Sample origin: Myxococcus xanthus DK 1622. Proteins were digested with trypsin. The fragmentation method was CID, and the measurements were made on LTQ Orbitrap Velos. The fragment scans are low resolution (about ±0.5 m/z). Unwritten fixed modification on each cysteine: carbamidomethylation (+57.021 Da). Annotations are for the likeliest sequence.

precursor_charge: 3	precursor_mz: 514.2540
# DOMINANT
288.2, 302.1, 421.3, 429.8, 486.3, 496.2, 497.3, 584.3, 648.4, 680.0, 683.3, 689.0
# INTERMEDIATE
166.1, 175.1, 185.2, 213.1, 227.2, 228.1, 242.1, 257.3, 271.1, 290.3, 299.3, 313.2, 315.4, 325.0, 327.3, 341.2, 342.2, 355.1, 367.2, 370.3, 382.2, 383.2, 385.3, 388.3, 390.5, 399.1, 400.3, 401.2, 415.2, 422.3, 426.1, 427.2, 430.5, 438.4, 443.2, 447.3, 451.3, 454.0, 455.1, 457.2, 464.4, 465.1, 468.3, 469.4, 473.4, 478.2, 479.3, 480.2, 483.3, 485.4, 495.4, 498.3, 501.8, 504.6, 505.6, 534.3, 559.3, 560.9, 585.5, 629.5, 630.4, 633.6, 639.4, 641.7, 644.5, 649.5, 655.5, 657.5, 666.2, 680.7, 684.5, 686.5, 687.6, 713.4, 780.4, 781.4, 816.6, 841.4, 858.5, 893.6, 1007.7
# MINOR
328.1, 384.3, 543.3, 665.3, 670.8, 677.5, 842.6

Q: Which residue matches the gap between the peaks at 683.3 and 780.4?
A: The residue mass of proline (P) is 97.1, which matches the gap of 97.1.

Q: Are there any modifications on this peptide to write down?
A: No modification to report.

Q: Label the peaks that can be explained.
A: 175.1: y1, 290.3: y2, 421.3: y3, 534.3: y4, 648.4: y5, 858.5: y7, 429.8: y7++, 479.3: y8++, 543.3: y9++, 327.3: b2, 584.3: b4, 683.3: b5, 780.4: b6, 893.6: b7, 447.3: b7++, 504.6: b8++, 560.9: b9++, 665.3: b5-H2O, 495.4: b8-H2O++, 422.3: y3 M+1, 585.5: b4 M+1, 649.5: y5 M+1, 684.5: b5 M+1, 781.4: b6 M+1

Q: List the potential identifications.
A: {"YYEQVPLNLMDR": 0.99}

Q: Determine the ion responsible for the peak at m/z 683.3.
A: You are looking at b5 at m/z 683.3, which corresponds to the first 5 residues (YYEQV), charge 1+.

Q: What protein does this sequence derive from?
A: TonB-dependent transporter Oar (oar, P38370), residues 678 to 689; it is shared, with other genes numbering 2.